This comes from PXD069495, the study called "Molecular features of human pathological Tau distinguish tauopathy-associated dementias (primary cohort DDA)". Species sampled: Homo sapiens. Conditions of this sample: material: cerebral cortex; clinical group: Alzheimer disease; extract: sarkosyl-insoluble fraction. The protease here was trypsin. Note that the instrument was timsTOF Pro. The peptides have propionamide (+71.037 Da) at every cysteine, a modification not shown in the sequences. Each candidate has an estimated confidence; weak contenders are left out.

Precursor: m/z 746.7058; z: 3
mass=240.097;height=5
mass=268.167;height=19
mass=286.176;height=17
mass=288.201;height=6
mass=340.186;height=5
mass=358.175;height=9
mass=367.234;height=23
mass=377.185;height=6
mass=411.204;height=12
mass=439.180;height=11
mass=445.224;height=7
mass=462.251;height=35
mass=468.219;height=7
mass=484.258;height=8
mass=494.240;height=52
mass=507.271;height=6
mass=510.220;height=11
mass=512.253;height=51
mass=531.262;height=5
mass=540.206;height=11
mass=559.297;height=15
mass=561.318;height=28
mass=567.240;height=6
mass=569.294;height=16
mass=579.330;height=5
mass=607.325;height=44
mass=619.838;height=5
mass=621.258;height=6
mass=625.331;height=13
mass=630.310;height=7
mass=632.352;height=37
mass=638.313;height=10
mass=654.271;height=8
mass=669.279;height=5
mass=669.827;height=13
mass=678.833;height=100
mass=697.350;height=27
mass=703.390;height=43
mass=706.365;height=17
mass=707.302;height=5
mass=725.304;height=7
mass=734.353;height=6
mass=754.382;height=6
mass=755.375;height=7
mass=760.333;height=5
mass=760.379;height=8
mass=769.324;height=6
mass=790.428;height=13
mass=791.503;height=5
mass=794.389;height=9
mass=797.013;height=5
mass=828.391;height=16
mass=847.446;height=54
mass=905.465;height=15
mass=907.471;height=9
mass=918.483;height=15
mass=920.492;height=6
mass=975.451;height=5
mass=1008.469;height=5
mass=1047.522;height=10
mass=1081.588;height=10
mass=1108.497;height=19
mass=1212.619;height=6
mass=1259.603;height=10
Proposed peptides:
#1 [-17.0265]-QIWTLEQPPDEAGSAAVCLR: very high
PTMs: cyclisation to pyroglutamate on the N-terminus
Formula: C98H152N26O32S
Calculated monoisotopic mass: 2237.0787 Da
Matched intensity: 61%
Backbone bonds with an ion: 15 of 19
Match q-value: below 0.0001
Protein: Fascin (FSCN1, Q16658)
Taxon: Homo sapiens
Measured neutral mass: 2237.096 Da
Residues whose order the peaks leave open: Q1-W3, P9-D10, L19-R20
Fragment assignments:
mass=240.097;height=5 "?"
mass=268.167;height=19 "?"
mass=286.176;height=17 "?"
mass=288.201;height=6 "y2"
mass=340.186;height=5 "?"
mass=358.175;height=9 "?"
mass=367.234;height=23 "?"
mass=377.185;height=6 "?"
mass=411.204;height=12 "b3"
mass=439.180;height=11 "internal PPDE"
mass=445.224;height=7 "y3-NH3"
mass=462.251;height=35 "y3"
mass=468.219;height=7 "?"
mass=484.258;height=8 "a4"
mass=494.240;height=52 "b4-H2O"
mass=507.271;height=6 "?"
mass=510.220;height=11 "internal PPDEA"
mass=512.253;height=51 "b4"
mass=531.262;height=5 "?"
mass=540.206;height=11 "?"
mass=559.297;height=15 "?"
mass=561.318;height=28 "y4"
mass=567.240;height=6 "internal PPDEAG"
mass=569.294;height=16 "?"
mass=579.330;height=5 "?"
mass=607.325;height=44 "b5-H2O"
mass=619.838;height=5 "?"
mass=621.258;height=6 "?"
mass=625.331;height=13 "b5"
mass=630.310;height=7 "y12++"
mass=632.352;height=37 "y5"
mass=638.313;height=10 "?"
mass=654.271;height=8 "?"
mass=669.279;height=5 "?"
mass=669.827;height=13 "y13-H2O++"
mass=678.833;height=100 "y13++"
mass=697.350;height=27 "?"
mass=703.390;height=43 "y6"
mass=706.365;height=17 "?"
mass=707.302;height=5 "?"
mass=725.304;height=7 "?"
mass=734.353;height=6 "y14-NH3++"
mass=754.382;height=6 "b6"
mass=755.375;height=7 "?"
mass=760.333;height=5 "?"
mass=760.379;height=8 "?"
mass=769.324;height=6 "?"
mass=790.428;height=13 "y7"
mass=791.503;height=5 "?"
mass=794.389;height=9 "?"
mass=797.013;height=5 "?"
mass=828.391;height=16 "?"
mass=847.446;height=54 "y8"
mass=905.465;height=15 "?"
mass=907.471;height=9 "?"
mass=918.483;height=15 "y9"
mass=920.492;height=6 "?"
mass=975.451;height=5 "?"
mass=1008.469;height=5 "?"
mass=1047.522;height=10 "y10"
mass=1081.588;height=10 "?"
mass=1108.497;height=19 "?"
mass=1212.619;height=6 "?"
mass=1259.603;height=10 "y12"
Likely interfering peptide: NHGVVMPDANKENTLNQLVGAAFGAAGQR (4+, m/z 745.63): b5 507.27, y6 559.30, b6 638.31, y7 706.37, y10 905.47